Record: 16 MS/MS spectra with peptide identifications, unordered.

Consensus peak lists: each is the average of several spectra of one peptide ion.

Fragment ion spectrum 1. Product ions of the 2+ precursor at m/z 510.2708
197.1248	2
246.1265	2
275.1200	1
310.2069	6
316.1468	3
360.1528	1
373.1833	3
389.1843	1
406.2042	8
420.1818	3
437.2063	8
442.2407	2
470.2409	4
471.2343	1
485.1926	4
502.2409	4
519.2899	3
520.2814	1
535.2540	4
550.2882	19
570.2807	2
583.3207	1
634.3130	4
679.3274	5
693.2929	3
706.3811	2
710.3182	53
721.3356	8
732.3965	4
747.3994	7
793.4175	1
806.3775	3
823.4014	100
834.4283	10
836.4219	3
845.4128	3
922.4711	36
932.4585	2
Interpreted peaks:
437.2063,y3 +FDR
550.2882,y4 +L
710.3182,y5 +C[Carbamidomethyl]
823.4014,y6 +L
922.4711,y7 +V
197.1248,b2 +PV
310.2069,b3 +L
470.2409,b4 +C[Carbamidomethyl]
583.3207,b5 +L
845.4128,b7 +FD
420.1818,y3-NH3
693.2929,y5-NH3
806.3775,y6-NH3
442.2407,a4
373.1833,int VLC[Carbamidomethyl]
What it could be:
1. PVLC[Carbamidomethyl]LFDR: 99%
Residues the ladder does not order: F6-D7

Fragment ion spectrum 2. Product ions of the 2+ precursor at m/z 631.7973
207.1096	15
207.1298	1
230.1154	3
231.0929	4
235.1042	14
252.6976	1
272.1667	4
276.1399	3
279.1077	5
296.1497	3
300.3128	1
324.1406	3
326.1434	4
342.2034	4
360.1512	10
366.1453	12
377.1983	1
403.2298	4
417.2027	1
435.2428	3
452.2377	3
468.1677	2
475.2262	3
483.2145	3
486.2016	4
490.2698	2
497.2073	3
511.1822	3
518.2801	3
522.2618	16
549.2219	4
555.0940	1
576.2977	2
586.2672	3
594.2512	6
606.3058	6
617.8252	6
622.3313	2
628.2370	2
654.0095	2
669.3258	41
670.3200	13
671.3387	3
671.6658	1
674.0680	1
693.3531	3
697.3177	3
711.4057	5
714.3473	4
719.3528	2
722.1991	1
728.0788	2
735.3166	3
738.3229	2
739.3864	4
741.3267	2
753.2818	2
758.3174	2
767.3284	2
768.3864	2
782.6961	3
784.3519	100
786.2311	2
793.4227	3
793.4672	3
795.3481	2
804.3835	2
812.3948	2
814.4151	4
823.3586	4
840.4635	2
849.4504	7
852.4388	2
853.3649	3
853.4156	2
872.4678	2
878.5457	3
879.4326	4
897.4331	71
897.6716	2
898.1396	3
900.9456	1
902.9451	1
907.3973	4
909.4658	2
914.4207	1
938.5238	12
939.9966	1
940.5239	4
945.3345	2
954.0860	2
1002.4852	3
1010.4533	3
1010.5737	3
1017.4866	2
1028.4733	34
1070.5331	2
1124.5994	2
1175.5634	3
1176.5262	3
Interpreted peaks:
272.1667,y2 +PR
522.2618,y4 +SY
669.3258,y5 +F
784.3519,y6 +D
897.4331,y7 +L
1028.4733,y8 +M
235.1042,b2 +SF
366.1453,b3 +M
594.2512,b5 +LD
741.3267,b6 +F
767.3284,y6-NH3
879.4326,y7-H2O
1010.4533,y8-H2O
207.1096,a2
279.1077,int FM
360.1512,int MLD
670.3200,y5 isotope
What it could be:
1. SFMLDFSYPR: 99%
Residues the ladder does not order: S1-F2, S7-Y8, P9-R10

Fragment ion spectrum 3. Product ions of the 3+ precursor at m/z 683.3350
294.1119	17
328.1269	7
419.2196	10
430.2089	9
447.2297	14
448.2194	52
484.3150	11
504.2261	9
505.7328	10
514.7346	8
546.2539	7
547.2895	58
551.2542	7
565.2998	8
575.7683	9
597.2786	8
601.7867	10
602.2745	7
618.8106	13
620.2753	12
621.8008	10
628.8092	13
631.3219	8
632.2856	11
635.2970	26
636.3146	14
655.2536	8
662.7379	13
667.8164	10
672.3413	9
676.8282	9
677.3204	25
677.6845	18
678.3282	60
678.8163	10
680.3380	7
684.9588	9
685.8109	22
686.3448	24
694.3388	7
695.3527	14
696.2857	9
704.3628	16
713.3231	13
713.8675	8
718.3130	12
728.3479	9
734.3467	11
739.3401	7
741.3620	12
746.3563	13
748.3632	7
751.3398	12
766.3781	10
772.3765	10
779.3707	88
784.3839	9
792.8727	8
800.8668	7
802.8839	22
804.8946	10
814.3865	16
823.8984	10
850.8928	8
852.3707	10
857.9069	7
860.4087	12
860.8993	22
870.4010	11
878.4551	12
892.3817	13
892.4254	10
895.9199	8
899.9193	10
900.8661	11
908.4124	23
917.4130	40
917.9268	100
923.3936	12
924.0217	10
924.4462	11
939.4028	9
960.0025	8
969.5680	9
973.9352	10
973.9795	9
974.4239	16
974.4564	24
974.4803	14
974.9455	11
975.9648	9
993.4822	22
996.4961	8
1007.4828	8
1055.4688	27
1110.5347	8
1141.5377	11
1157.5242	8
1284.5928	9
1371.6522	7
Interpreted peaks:
448.2194,y3 +WSR
547.2895,y4 +V
678.3282,y5 +M
779.3707,y6 +T
908.4124,y7 +E
1055.4688,y8 +F
802.8839,y13++
917.4130,y15++ +ND
694.3388,b6
878.4551,b8 +AL
993.4822,b9 +D
635.2970,b11++ +FE
685.8109,b12++ +T
751.3398,b13++ +M
800.8668,b14++ +V
430.2089,y3-H2O
677.3204,prec-H2O+++
What it could be:
1. TLNDIHALDFETMVWSR: 99%
Residues the ladder does not order: T1-L2, N3-D4, I5-H6, A7-L8, W15-R17

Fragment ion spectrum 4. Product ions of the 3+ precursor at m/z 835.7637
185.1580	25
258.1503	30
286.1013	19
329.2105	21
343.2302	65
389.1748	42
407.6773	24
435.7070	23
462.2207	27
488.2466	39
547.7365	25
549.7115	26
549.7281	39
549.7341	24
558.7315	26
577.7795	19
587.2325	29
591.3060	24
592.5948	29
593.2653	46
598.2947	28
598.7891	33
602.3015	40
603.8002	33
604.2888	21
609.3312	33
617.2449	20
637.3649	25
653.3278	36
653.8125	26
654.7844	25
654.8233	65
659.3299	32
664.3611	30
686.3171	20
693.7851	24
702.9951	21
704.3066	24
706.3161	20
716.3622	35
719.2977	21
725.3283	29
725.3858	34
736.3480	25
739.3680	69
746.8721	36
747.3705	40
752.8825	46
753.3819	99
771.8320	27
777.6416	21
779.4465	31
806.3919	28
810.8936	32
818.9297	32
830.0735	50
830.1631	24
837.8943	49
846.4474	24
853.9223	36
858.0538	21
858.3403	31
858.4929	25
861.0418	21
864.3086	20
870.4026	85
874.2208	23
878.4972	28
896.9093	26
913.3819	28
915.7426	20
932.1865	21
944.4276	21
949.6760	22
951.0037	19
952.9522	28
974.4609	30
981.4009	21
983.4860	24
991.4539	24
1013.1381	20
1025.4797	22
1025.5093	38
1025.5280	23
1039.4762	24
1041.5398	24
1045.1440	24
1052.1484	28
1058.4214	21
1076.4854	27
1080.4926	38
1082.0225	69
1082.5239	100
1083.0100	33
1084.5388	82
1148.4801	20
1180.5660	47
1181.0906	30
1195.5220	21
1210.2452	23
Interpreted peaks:
343.2302,y3 +PVK
602.3015,y6 +GSD
739.3680,y7 +H
870.4026,y8 +M
435.7070,y8++
983.4860,y9 +L
1084.5388,y10 +T
806.3919,y15++
609.3312,b6
779.4465,b8 +GL
598.2947,b12++
654.8233,b13++ +L
1082.0225,b21++
1180.5660,y11-NH3
752.8825,b15-H2O++
753.3819,b15-NH3++
830.0735,prec-NH3+++
598.7891,b12++ isotope
1082.5239,b21++ isotope
1083.0100,b21++ 2nd isotope
What it could be:
1. RGPVQAGLDADDLLTLMHGSDPVK: 90%
Residues the ladder does not order: R1-A6, G7-L8, A10-D12, G19-D21, P22-K24

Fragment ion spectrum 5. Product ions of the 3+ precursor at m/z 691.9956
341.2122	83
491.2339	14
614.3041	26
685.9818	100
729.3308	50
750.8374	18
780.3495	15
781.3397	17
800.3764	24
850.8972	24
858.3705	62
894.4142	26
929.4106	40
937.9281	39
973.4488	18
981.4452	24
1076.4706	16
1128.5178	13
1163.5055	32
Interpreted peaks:
341.2122,y3 +PPK
614.3041,y6 +GTD
729.3308,y7 +D
858.3705,y8 +E
929.4106,y9 +A
1076.4706,y10 +F
1163.5055,y11 +S
750.8374,y14++ +SHI
800.3764,y15++ +V
850.8972,y16++ +T
894.4142,y17++ +S
937.9281,y18++ +S
973.4488,y19++ +A
780.3495,b8-H2O
781.3397,b8-NH3
981.4452,b10-NH3
491.2339,b10-NH3++
1128.5178,b11-NH3
685.9818,prec-H2O+++
What it could be:
1. QASSTVSHISFAEDGTDPPK: 99%
Residues the ladder does not order: S7-I9, G15-D17, P18-K20

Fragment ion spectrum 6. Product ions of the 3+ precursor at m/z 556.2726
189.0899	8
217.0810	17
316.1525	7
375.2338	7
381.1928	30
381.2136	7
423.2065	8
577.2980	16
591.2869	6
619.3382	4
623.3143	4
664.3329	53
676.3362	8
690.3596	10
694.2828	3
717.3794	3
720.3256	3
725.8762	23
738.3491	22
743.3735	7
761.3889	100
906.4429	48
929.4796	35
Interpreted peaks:
375.2338,y3 +TVR
577.2980,y5 +SD
664.3329,y6 +S
761.3889,y7 +P
381.1928,y7++
929.4796,y9 +PA
591.2869,y11++ +HD
676.3362,y13++ +LG
725.8762,y14++ +V
217.0810,b2 +SE
316.1525,b3 +V
623.3143,b6 +LGH
738.3491,b7 +D
906.4429,b9 +PA
743.3735,y7-H2O
720.3256,b7-H2O
189.0899,a2
423.2065,int LGHD
What it could be:
1. SEVLGHDPAPSSDTVR: 99%
Residues the ladder does not order: S1-E2, L4-G5, P8-A9, S12-D13, T14-R16

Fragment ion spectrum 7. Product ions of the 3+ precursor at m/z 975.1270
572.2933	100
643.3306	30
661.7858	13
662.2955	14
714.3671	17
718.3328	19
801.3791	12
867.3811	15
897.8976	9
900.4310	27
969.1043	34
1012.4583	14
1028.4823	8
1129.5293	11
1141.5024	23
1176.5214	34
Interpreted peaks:
572.2933,y5
643.3306,y6 +A
714.3671,y7 +A
900.4310,y9 +GE
1028.4823,y10 +Q
1129.5293,y11 +T
801.3791,y16++
867.3811,b9
661.7858,b13++
718.3328,b14++ +L
897.8976,b18++
1012.4583,b20++ +TQ
1176.5214,b24++
969.1043,prec-H2O+++
662.2955,b13++ isotope
What it could be:
1. TPTGHQASSPETQLGSSQTQGEAAPAEQK: 90%
Residues the ladder does not order: T1-S9, P10-Q13, G15-Q18, G21-E22, P25-K29

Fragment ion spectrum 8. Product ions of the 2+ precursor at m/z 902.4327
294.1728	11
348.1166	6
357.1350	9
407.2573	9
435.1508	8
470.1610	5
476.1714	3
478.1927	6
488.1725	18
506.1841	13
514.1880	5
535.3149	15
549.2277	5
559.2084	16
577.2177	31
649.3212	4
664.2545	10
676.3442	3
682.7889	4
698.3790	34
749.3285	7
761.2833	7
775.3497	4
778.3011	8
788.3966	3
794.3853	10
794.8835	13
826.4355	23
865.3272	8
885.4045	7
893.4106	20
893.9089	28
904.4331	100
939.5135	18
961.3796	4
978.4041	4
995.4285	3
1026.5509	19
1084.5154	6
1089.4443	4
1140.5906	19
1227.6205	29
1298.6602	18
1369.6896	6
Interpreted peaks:
294.1728,y2 +FK
407.2573,y3 +L
535.3149,y4 +Q
698.3790,y5 +Y
826.4355,y6 +Q
939.5135,y7 +L
1026.5509,y8 +S
1140.5906,y9 +N
1227.6205,y10 +S
1298.6602,y11 +A
1369.6896,y12 +A
794.3853,y14++ +MS
348.1166,b3 +TDM
435.1508,b4 +S
506.1841,b5 +A
577.2177,b6 +A
664.2545,b7 +S
778.3011,b8 +N
865.3272,b9 +S
978.4041,b10 +L
676.3442,y12-H2O++
488.1725,b5-H2O
559.2084,b6-H2O
961.3796,b10-NH3
1089.4443,b11-NH3
478.1927,a5
549.2277,a6
893.4106,prec-H2O++
893.9089,prec-NH3++
794.8835,y14++ isotope
What it could be:
1. TDMSAASNSLQYQLFK: 99%
Residues the ladder does not order: T1-D2, F15-K16

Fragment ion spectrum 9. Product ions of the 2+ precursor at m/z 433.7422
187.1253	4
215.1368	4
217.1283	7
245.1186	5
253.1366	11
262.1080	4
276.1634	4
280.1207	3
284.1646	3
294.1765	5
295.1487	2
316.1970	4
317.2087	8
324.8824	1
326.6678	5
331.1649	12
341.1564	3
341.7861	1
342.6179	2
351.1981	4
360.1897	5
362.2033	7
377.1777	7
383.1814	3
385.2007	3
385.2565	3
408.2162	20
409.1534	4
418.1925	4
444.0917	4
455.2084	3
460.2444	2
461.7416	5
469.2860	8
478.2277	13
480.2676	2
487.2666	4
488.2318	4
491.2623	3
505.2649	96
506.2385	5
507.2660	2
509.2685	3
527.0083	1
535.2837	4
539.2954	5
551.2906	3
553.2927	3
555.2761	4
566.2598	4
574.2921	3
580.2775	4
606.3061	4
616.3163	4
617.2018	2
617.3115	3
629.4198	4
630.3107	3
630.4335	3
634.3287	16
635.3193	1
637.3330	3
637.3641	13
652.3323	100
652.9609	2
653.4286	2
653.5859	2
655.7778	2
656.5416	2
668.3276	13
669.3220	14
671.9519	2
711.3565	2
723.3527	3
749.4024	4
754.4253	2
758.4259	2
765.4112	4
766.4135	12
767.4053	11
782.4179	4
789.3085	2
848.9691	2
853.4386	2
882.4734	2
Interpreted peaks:
294.1765,y2 +FK
351.1981,y3 +G
408.2162,y4 +G
505.2649,y5 +P
253.1366,y5++
652.3323,y6 +F
326.6678,y6++
765.4112,y7 +L
215.1368,b2 +TL
362.2033,b3 +F
276.1634,y2-H2O
488.2318,y5-NH3
635.3193,y6-NH3
555.2761,b6-H2O
What it could be:
1. TLFPGGFK: 99%
Residues the ladder does not order: F7-K8

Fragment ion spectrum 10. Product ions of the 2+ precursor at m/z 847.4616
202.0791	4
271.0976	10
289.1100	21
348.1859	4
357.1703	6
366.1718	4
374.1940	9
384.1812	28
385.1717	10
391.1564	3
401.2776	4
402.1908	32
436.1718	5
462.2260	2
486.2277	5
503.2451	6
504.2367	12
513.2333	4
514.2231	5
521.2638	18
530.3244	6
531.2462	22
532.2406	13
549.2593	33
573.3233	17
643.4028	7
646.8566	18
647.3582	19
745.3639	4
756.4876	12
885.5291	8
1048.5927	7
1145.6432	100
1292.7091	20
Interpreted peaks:
401.2776,y3 +ILR
530.3244,y4 +E
643.4028,y5 +L
756.4876,y6 +L
885.5291,y7 +E
1048.5927,y8 +Y
1145.6432,y9 +P
573.3233,y9++
1292.7091,y10 +F
646.8566,y10++
202.0791,b2 +SN
289.1100,b3 +S
402.1908,b4 +L
549.2593,b5 +F
271.0976,b3-H2O
384.1812,b4-H2O
531.2462,b5-H2O
374.1940,a4
521.2638,a5
348.1859,int SLF
462.2260,int NSLF
503.2451,int PYEL
745.3639,int PYELLE
532.2406,b5-H2O isotope
647.3582,y10++ isotope
What it could be:
1. SNSLFPYELLEILR: 99%
Residues the ladder does not order: S1-N2, I12-R14

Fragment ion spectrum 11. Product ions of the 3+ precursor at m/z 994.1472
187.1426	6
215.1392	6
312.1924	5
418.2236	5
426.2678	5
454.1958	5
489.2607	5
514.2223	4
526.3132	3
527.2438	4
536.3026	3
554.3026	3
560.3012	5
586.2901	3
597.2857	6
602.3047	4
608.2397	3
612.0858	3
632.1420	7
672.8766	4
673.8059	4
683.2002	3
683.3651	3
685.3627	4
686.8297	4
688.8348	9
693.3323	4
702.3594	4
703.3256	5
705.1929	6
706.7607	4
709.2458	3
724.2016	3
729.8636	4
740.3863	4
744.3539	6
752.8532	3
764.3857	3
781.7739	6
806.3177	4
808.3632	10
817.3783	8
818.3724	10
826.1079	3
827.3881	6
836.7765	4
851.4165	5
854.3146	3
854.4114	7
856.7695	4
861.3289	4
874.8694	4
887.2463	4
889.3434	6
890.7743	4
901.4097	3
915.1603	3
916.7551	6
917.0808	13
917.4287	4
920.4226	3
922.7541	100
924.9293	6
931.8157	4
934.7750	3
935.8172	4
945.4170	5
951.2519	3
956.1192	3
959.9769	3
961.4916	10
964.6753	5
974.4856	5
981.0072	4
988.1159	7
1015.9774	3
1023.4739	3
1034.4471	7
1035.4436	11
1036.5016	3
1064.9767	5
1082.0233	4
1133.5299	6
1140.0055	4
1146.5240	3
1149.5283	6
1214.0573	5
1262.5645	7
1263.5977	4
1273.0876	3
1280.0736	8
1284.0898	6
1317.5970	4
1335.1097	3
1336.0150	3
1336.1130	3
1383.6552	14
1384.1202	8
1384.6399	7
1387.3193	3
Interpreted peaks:
418.2236,y4
489.2607,y5 +A
560.3012,y6 +A
818.3724,y8 +EE
1034.4471,y10 +DT
1133.5299,y11 +V
1262.5645,y12 +E
1149.5283,y22++
1214.0573,y23++ +E
1335.1097,y25++ +IE
1383.6552,y26++ +P
922.7541,y26+++
215.1392,b2 +TL
312.1924,b3 +P
554.3026,b5 +IE
683.3651,b6 +E
740.3863,b7 +G
854.4114,b8 +N
1082.0233,b20++
1146.5240,b21++ +E
901.4097,y9-H2O
673.8059,y13-NH3++
536.3026,b5-H2O
851.4165,b16-NH3++
1273.0876,b24-H2O++
187.1426,a2
526.3132,a5
988.1159,prec-H2O+++
What it could be:
1. TLPIEEGNPHLSLSETEVDTEEAASSPK: 99%
Residues the ladder does not order: T1-L2, I4-E5, P9-T16, D19-T20, S25-K28

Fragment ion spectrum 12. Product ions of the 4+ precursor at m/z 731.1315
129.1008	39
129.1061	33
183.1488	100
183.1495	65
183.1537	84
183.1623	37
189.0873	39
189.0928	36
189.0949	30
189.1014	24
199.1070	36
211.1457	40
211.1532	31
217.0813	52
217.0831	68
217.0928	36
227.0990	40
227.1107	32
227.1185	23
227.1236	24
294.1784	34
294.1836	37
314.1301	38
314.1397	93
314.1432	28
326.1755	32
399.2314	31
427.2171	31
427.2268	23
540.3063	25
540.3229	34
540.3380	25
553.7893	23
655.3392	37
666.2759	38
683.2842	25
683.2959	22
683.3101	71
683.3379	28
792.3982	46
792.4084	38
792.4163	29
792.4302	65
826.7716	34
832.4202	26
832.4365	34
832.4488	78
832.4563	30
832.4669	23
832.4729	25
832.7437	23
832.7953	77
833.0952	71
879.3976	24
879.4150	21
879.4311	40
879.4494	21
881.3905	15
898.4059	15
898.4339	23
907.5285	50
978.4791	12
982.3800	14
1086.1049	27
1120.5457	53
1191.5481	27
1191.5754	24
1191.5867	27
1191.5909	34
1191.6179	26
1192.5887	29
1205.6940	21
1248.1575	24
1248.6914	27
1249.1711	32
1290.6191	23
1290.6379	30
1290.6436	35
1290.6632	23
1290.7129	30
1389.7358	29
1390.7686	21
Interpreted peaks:
294.1836,y2 +FK
540.3229,y4 +FV
655.3392,y5 +D
792.4084,y6 +H
1120.5457,y9 +DNV
1191.5754,y10 +A
1290.6436,y11 +V
1389.7358,y12 +V
1248.1575,y22++
832.4365,y22+++
217.0813,b2 +SE
314.1301,b3 +P
427.2171,b4 +I
1191.5909,b22++
129.1008,y1-H2O
189.0873,a2
What it could be:
1. SEPIPEVNNEPVKVVVADNVHDFVFK: 90%
Source protein: Protein disulfide-isomerase (PDI, P52588)
Position in protein: 369-394
Organism: Zea mays
Residues the ladder does not order: S1-E2, P5-V14, D18-V20, F23-V24, F25-K26

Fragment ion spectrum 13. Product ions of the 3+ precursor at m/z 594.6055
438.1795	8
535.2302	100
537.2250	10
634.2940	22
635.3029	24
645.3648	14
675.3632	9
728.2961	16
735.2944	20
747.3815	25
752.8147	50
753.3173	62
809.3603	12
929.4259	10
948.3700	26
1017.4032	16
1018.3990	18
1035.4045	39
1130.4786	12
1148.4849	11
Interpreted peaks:
438.1795,y3 +C[Carbamidomethyl]MK
535.2302,y4 +P
634.2940,y5 +V
747.3815,y6 +L
728.2961,b7
948.3700,b9 +YG
1035.4045,b10 +S
1148.4849,b11 +L
752.8147,b14++ +VPC[Carbamidomethyl]
1017.4032,b10-H2O
1130.4786,b11-H2O
753.3173,b14++ isotope
1018.3990,b10-H2O isotope
What it could be:
1. STVHMGDYGSLVPC[Carbamidomethyl]MK: 90%
Residues the ladder does not order: S1-D7, Y8-G9, M15-K16

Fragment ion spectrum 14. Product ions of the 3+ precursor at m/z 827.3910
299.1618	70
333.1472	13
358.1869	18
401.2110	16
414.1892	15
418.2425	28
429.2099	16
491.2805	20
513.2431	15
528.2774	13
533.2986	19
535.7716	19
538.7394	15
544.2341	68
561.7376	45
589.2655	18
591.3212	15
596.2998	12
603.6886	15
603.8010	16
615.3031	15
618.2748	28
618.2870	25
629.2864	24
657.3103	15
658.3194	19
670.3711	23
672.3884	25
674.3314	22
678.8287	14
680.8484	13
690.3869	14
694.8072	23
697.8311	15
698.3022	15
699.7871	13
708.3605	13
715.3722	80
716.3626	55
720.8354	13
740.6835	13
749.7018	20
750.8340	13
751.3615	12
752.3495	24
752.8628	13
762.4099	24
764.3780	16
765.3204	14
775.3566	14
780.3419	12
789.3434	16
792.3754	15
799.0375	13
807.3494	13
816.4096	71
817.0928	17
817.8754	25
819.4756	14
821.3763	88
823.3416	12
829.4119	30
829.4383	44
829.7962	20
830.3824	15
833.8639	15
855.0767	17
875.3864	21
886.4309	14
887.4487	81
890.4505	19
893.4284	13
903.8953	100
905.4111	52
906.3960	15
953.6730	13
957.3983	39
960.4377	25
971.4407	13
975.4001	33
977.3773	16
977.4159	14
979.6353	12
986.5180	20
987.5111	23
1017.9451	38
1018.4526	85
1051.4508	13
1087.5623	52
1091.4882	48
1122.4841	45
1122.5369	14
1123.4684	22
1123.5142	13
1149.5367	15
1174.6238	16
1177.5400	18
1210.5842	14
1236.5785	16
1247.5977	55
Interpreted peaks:
629.2864,y12++
678.8287,y13++ +V
752.3495,y14++ +F
817.8754,y15++ +M
875.3864,y16++ +D
903.8953,y17++ +G
960.4377,y18++ +L
1017.9451,y19++ +D
1091.4882,y20++ +F
299.1618,b3 +QGL
674.3314,b6 +FDL
977.4159,b9 +GDM
429.2099,b4-NH3
544.2341,b5-NH3
657.3103,b6-NH3
821.3763,prec-H2O+++
513.2431,int FVHE
752.8628,y14++ isotope
1018.4526,y19++ isotope
What it could be:
1. QGLFDLGDMFVHEC[Carbamidomethyl]GELGGASLK: 90%
Residues the ladder does not order: Q1-L3, H12-K23

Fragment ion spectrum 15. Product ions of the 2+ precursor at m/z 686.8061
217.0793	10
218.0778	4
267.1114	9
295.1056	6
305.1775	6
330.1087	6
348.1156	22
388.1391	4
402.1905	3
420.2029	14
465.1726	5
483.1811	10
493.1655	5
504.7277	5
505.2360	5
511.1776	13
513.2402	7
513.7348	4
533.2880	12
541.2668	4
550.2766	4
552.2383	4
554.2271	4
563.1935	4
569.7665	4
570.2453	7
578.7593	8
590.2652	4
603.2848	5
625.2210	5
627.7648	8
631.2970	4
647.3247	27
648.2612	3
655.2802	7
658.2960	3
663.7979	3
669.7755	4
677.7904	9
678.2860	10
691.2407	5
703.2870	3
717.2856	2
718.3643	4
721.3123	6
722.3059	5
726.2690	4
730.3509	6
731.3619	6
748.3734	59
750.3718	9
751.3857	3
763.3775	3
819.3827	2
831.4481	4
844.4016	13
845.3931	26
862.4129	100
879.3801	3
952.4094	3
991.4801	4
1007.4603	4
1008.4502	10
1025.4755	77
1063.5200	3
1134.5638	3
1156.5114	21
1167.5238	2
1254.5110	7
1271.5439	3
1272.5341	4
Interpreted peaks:
305.1775,y3 +GTK
420.2029,y4 +D
533.2880,y5 +L
647.3247,y6 +N
748.3734,y7 +T
862.4129,y8 +N
1025.4755,y9 +Y
513.2402,y9++
1156.5114,y10 +M
578.7593,y10++
1271.5439,y11 +D
217.0793,b2 +TD
348.1156,b3 +M
511.1776,b4 +Y
625.2210,b5 +N
726.2690,b6 +T
402.1905,y4-H2O
844.4016,y8-H2O
845.3931,y8-NH3
1007.4603,y9-H2O
1008.4502,y9-NH3
504.7277,y9-NH3++
570.2453,y10-NH3++
1254.5110,y11-NH3
627.7648,y11-NH3++
330.1087,b3-H2O
493.1655,b4-H2O
483.1811,a4
677.7904,prec-H2O++
678.2860,prec-NH3++
267.1114,int MY-CO
295.1056,int MY
505.2360,y9-NH3++ isotope
513.7348,y9++ isotope
1272.5341,y11 isotope
What it could be:
1. TDMYNTNLDGTK: 99%
Residues the ladder does not order: G10-K12

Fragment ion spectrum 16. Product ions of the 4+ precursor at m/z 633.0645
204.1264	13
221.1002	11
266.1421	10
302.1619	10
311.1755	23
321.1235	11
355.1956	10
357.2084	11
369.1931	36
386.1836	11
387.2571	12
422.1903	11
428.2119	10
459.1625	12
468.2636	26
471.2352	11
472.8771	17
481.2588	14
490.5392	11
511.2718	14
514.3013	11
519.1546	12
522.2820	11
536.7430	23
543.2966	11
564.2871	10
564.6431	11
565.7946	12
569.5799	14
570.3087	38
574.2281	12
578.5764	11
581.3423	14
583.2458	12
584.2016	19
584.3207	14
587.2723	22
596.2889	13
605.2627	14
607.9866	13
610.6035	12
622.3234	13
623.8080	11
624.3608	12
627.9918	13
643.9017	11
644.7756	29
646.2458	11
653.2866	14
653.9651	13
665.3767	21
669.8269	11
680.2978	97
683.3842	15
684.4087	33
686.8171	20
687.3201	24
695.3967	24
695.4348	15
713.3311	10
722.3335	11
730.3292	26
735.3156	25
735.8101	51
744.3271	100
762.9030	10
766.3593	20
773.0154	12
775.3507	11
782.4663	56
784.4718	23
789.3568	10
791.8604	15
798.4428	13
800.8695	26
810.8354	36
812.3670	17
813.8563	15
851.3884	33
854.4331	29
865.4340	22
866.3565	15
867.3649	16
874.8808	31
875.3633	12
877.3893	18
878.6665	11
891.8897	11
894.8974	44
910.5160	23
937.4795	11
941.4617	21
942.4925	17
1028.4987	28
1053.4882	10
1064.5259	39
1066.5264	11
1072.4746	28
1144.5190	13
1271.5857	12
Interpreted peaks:
369.1931,y3 +GHR
468.2636,y4 +V
581.3423,y5 +L
854.4331,y8 +GTD
941.4617,y9 +S
471.2352,y9++
1028.4987,y10 +S
1271.5857,y12 +QD
686.8171,y13++ +T
730.3292,y14++ +S
583.2458,y16+++ +QC[Carbamidomethyl]
653.9651,y18+++ +LV
570.3087,b6
683.3842,b7 +L
782.4663,b8 +V
910.5160,b9 +Q
665.3767,b7-H2O
1072.4746,b21-NH3++
355.1956,int PISG
357.2084,int SGLV
687.3201,y13++ isotope
What it could be:
1. SKPISGLVQC[Carbamidomethyl]STQDSSGTDLVGHR: 99%
Residues the ladder does not order: S1-G6, Q13-D14, G17-D19, G22-R24

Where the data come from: Material from Zea mays was analysed. Fragmentation mode: CID.